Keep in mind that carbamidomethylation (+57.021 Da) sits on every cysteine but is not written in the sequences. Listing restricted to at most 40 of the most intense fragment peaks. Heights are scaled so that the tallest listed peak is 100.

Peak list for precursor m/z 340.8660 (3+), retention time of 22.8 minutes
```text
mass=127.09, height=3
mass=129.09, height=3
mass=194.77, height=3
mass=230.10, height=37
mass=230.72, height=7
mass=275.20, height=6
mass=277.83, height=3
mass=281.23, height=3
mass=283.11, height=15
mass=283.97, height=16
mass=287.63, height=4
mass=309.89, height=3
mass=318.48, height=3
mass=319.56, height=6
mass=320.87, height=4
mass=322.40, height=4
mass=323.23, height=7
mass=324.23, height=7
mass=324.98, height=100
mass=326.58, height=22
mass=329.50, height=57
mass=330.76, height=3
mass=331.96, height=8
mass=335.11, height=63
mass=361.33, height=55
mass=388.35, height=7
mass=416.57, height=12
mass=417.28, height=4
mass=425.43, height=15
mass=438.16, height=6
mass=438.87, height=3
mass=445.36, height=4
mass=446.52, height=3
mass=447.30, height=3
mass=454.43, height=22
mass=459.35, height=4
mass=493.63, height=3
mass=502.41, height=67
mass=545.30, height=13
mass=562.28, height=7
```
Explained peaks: 275.20 = y2 | 388.35 = y3 | 459.35 = y4 | 230.10 = y4++ | 361.33 = y6++ | 425.43 = y7++ | 283.97 = y7+++ | 447.30 = b3 | 562.28 = b4 | 283.11 = b2-NH3 | 545.30 = b4-NH3 | 416.57 = y7-H2O++ or y7-NH3++ | 335.11 = prec-H2O+++
Proposed peptide: K(+43.01)QFDAIKK
P(correct): 60%
Other possibilities: (+43.01)-KQFDAIKK (prob. 25%)
The site of the modification is ambiguous.
Neutral mass: 1019.576 Da

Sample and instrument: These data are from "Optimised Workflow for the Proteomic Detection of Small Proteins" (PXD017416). Species sampled: Bacillus subtilis subsp. subtilis str. 168. Experimental condition: strain: 168 trp+; material: cells; extract: Lys-C digest; method: LTQ Orbitrap Elite, CID. Peptides were fragmented with CID. Fragment tolerance: 0.5 m/z.